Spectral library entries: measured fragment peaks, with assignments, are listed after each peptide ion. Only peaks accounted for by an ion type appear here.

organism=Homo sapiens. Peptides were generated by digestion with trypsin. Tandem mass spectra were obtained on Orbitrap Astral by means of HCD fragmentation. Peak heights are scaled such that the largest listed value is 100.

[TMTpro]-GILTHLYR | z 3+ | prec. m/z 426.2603
110.071 / 75 "immonium H"
136.075 / 12 "immonium Y"
175.119 / 30 "y1"
223.155 / 10 "int HL-CO"
251.151 / 11 "int HL"
294.665 / 50 "y4++"
305.214 / 32 "cleaved tag"
336.184 / 15 "y5-H2O++"
338.181 / 28 "y2"
345.192 / 10 "y5++"
362.235 / 54 "b1"
447.327 / 18 "a2"
451.265 / 71 "y3"
475.319 / 100 "b2"
515.262 / 7 "int THLY"
571.300 / 7 "y4-NH3"
588.322 / 47 "y4"
588.405 / 33 "b3"
671.438 / 18 "b4-H2O"
689.372 / 64 "y5"
689.448 / 23 "b4"
802.456 / 23 "y6"
826.508 / 8 "b5"
915.542 / 10 "y7"
Probability: 99%

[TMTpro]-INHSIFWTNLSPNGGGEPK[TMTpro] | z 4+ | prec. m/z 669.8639
110.071 / 8 "immonium H"
187.071 / 6 "int GE"
212.102 / 14 "int PN"
269.124 / 9 "int PNG"
274.689 / 43 "y2++"
326.143 / 4 "int PNGG"
335.205 / 6 "b3++"
369.713 / 16 "b4-H2O++"
378.719 / 23 "b4++"
418.299 / 8 "b1"
426.254 / 19 "b5-H2O++"
435.259 / 23 "b5++"
451.320 / 34 "y1"
508.792 / 12 "b6++"
530.287 / 6 "y8++"
532.343 / 11 "b2"
548.372 / 100 "y2"
643.347 / 6 "b8-H2O++"
643.851 / 11 "b8-NH3++"
652.361 / 8 "b8++"
700.373 / 20 "b9-H2O++"
709.381 / 9 "b9++"
734.431 / 5 "y4"
756.426 / 13 "b4"
765.919 / 14 "b10++"
800.436 / 7 "b11-H2O++"
848.481 / 8 "y6"
869.514 / 13 "b5"
1016.593 / 8 "b6"
1065.037 / 8 "b17++"
Probability: 99%